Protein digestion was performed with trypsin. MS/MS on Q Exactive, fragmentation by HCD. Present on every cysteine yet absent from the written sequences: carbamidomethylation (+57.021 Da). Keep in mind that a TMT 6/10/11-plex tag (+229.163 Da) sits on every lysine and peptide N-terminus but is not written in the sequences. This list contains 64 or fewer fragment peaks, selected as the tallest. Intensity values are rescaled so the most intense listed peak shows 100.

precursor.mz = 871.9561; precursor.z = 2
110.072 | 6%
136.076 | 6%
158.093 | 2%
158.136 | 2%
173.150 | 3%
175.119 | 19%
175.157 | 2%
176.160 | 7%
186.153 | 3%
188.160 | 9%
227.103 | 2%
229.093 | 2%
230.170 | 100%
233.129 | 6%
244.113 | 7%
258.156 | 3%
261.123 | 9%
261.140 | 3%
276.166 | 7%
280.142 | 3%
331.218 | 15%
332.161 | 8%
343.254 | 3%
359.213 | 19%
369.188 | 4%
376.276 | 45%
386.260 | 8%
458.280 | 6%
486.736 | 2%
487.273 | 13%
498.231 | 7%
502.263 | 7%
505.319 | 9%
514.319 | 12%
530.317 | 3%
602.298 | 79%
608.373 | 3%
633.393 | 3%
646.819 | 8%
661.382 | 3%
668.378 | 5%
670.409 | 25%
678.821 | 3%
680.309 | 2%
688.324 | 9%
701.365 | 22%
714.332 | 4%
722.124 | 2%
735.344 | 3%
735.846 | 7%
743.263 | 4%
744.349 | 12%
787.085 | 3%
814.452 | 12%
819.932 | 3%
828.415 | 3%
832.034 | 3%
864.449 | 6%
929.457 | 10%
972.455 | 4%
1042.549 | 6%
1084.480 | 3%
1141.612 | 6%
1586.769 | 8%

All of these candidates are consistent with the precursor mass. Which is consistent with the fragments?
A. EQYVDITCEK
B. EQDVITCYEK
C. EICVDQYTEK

B fits best. Matched b and y ions by option: 4 for A, 12 for B and 3 for C.

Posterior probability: 99%
Marked peaks:
- y1, 376.276
- y2, 505.319
- y3, 668.378
- y4, 828.415
- y5, 929.457
- y6, 1042.549
- y7, 1141.612
- b1, 359.213
- b2, 487.273
- b3, 602.298
- b4, 701.365
- b5, 814.452
- a1, 331.218
- imm(Y), 136.076
- tag ion, 230.170